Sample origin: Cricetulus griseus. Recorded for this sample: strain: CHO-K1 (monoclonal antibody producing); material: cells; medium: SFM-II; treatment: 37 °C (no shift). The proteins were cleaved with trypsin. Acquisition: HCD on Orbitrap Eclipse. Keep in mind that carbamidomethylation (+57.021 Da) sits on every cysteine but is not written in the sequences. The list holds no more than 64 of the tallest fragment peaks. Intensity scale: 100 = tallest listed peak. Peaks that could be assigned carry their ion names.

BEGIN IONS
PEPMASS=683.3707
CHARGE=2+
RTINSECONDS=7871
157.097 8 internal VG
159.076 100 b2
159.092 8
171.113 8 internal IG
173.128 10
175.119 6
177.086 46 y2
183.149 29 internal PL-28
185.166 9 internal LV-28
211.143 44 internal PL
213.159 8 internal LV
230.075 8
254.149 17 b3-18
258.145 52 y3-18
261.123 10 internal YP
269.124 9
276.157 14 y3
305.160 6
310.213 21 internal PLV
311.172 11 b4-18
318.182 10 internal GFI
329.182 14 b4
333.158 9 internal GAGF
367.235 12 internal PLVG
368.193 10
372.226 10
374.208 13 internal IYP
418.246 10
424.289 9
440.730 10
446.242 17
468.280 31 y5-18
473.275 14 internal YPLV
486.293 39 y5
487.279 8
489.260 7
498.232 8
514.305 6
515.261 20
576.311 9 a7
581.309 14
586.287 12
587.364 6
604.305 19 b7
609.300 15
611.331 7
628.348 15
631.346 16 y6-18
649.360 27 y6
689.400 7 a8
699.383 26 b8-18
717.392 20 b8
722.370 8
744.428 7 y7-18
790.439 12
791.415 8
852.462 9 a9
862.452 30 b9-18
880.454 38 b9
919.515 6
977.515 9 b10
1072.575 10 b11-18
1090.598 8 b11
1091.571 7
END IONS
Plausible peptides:
1. ASIGAGFIYPLVGT (99%)
Molecular formula: C65H100N14O18; Calculated monoisotopic mass: 1364.7340 Da; Mass error: -5.2 ppm; Matched intensity: 73%; Cleavages seen: 8 of 13; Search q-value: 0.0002; From protein: Monofunctional C1-tetrahydrofolate synthase, mitochondrial (Mthfd1l, G3GU10); Residues: 933-946; Taxon: Cricetulus griseus; Residues the ladder does not order: A1-S2, I3-G4, A5-F7, G13-T14